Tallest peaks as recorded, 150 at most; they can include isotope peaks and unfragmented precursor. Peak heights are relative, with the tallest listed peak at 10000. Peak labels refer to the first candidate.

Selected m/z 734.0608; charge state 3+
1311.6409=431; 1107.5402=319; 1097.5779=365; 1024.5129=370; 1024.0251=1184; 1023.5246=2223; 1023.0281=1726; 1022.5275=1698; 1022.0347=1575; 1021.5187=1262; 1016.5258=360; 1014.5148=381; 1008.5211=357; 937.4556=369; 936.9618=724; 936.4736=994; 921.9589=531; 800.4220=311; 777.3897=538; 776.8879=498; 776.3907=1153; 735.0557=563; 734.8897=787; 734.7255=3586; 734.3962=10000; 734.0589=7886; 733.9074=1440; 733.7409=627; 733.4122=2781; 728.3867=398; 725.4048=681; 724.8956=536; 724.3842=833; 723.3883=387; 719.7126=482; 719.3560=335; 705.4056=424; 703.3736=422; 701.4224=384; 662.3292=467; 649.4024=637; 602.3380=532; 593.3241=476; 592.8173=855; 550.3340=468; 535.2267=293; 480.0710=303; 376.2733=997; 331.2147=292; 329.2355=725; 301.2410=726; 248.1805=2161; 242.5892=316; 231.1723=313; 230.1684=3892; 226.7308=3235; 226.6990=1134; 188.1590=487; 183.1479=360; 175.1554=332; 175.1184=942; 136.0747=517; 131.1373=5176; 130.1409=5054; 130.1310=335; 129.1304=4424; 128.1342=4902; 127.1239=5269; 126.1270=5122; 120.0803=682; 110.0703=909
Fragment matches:
y1 +K(tmt)	376.2733
y3 +SS	550.3340
y4 +V	649.4024
y8	1097.5779
y9++ +S	592.8173
y16++	936.4736
b1 +(tmt)-V	329.2355
b4 +SGE	602.3380
b5 +T	703.3736
b8 +AIE	1016.5258
a1	301.2410
prec-NH3+++	728.3867
prec+++	734.0589
whole tag	230.1684
reporter ion	126.1270
reporter ion	127.1239
reporter ion	128.1342
reporter ion	129.1304
reporter ion	130.1310
reporter ion	130.1409
reporter ion	131.1373
whole tag isotope	231.1723
y9++ isotope	593.3241
prec+++ isotope	734.3962
prec+++ 2nd isotope	734.7255
prec+++ 3rd isotope	735.0557
y16++ isotope	936.9618
y16++ 2nd isotope	937.4556
Candidate: (tmt)-VSGETAIESPTIDVSSK(tmt) + a sodium ion in place of a proton (+21.982 Da) (site open)
Confidence: good

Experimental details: This one is from Arabidopsis thaliana. Experimental condition: material: whole seedlings. Enzyme: trypsin. The peptide ions were fragmented by HCD; the mass spectrometer was Q Exactive.